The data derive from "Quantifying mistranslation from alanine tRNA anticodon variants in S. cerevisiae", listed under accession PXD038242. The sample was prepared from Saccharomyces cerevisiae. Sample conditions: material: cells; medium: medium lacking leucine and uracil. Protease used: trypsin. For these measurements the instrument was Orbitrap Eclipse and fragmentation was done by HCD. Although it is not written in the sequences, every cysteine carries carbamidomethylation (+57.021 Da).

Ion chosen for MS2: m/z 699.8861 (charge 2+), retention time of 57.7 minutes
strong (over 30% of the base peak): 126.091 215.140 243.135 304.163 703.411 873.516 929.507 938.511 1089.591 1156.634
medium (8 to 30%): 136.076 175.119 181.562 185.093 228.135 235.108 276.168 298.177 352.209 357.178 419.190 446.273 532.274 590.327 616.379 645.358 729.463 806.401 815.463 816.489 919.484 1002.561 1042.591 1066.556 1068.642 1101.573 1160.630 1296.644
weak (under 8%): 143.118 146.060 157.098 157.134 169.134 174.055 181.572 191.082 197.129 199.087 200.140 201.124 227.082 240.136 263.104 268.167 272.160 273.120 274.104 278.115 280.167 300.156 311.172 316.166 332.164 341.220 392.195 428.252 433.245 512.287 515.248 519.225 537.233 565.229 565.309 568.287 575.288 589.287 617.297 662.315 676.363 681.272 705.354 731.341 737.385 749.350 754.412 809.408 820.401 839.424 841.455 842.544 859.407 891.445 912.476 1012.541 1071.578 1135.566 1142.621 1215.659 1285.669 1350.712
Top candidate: IENLNK(+42.01)LIDER [near certain, 99%]
Molecular formula: C60H103N17O21 | Error: +4.4 ppm | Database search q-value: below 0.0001 | Protein's organism: Saccharomyces cerevisiae | Neutral mass: 1397.758 Da
Annotated peaks:
175.119,y(1)
304.163,y(2)
419.190,y(3)
532.274,y(4)
645.358,y(5)
815.463,y(6)
929.507,y(7)
1042.591,y(8)
1156.634,y(9)
1285.669,y(10)
243.135,b(2)
357.178,b(3)
754.412,b(6)
515.248,y(4)-17
912.476,y(7)-17
737.385,b(6)-17
215.140,a(2)
512.287,NLNK(+42.01) internal
126.091,K(ac)-17 immonium
143.118,K(ac) immonium